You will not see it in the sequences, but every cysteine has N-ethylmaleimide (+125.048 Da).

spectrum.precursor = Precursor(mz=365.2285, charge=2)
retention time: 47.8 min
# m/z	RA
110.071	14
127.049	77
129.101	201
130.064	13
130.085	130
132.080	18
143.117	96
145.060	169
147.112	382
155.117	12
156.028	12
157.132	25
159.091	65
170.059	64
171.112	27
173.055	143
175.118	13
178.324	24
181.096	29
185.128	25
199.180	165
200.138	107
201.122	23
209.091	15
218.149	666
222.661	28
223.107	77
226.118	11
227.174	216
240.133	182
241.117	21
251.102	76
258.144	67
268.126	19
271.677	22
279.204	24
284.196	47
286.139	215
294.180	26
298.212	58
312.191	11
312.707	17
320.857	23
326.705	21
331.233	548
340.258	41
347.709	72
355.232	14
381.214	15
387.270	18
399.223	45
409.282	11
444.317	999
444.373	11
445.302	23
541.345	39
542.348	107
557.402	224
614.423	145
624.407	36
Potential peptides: {"DGLLLAK": 0.50, "DGILLAK": 0.50}
The sequence fits with Ile and with Leu.
Peak identities (first sequence): 147.11 -> y(1); 218.15 -> y(2); 331.23 -> y(3); 444.32 -> y(4); 222.66 -> y(4)^2+; 557.40 -> y(5); 279.20 -> y(5)^2+; 614.42 -> y(6); 173.06 -> b(2); 286.14 -> b(3); 399.22 -> b(4); 129.10 -> y(1)-H2O; 130.09 -> y(1)-NH3; 200.14 -> y(2)-H2O; 201.12 -> y(2)-NH3; 268.13 -> b(3)-H2O; 381.21 -> b(4)-H2O; 145.06 -> a(2); 258.14 -> a(3); 143.12 -> internal GL-CO; 157.13 -> internal LA-CO; 171.11 -> internal GL; 185.13 -> internal LA; 199.18 -> internal LL-CO; 227.17 -> internal LL; 284.20 -> internal GLL; 298.21 -> internal LLA; 340.26 -> internal LLL

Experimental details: The study's record names Yarrowia lipolytica and Rhodotorula toruloides. Sample conditions: strain: IFO0880; material: cells; method: label-free data-dependent acquisition, Orbitrap Fusion Lumos. The proteins were cleaved with trypsin. Fragmentation was done with HCD.